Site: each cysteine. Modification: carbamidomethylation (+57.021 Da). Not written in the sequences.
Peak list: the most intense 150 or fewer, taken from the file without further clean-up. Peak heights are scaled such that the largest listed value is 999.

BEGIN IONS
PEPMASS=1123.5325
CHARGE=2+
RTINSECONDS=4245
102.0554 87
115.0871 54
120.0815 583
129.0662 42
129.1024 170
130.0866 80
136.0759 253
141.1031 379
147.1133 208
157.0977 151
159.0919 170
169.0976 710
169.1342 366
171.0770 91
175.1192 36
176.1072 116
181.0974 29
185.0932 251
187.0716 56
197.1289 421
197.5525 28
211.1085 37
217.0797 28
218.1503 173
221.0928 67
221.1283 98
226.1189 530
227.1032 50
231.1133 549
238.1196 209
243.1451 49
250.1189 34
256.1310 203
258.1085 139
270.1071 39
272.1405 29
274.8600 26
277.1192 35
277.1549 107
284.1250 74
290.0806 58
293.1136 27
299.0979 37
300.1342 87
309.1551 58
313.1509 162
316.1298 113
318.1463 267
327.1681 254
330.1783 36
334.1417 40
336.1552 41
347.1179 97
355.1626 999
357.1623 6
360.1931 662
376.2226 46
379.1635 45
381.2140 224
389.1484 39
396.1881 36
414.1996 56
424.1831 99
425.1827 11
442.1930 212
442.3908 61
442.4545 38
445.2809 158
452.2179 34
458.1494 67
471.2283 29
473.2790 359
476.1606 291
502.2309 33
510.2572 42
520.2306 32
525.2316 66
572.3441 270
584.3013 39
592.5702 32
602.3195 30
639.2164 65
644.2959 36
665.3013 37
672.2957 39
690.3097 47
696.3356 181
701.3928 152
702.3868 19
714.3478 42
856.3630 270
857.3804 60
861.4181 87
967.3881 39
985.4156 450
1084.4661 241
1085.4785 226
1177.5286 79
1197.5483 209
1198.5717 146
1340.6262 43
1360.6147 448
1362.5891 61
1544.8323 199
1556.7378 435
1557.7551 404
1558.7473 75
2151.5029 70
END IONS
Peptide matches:
1. FTSPAGEPVYLVECWEYAK - secure, 99%
Molecular formula: C105H148N22O31S
Calculated mass: 2245.0402 Da
Intensity explained: 59%
Neutral mass: 2245.050 Da
Labelled peaks:
- 102.0554: immonium E
- 120.0815: immonium F
- 129.1024: y1-H2O
- 130.0866: y1-NH3
- 136.0759: immonium Y
- 147.1133: y1
- 159.0919: immonium W
- 218.1503: y2
- 221.1283: a2
- 226.1189: internal PAG
- 231.1133: b2-H2O
- 238.1196: internal SPA-H2O
- 256.1310: internal SPA
- 258.1085: internal AGE
- 284.1250: internal GEP
- 313.1509: internal SPAG
- 318.1463: b3-H2O
- 336.1552: b3
- 355.1626: internal PAGE
- 360.1931: internal PVY
- 376.2226: internal VYL
- 381.2140: y3
- 389.1484: internal VEC
- 458.1494: internal ECW-H2O
- 473.2790: internal PVYL
- 476.1606: internal ECW
- 502.2309: internal LVEC
- 510.2572: y4
- 572.3441: internal PVYLV
- 672.2957: b7-H2O
- 690.3097: b7
- 696.3356: y5
- 856.3630: y6
- 967.3881: y7-H2O
- 985.4156: y7
- 1084.4661: y8
- 1085.4785: y8 iso1
- 1197.5483: y9
- 1360.6147: y10
- 1556.7378: y12

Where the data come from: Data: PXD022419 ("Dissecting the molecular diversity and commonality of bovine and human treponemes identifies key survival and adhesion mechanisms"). The sample: material: cell pellet. The peptides come from proteins digested with trypsin. Spectra were acquired on Q Exactive.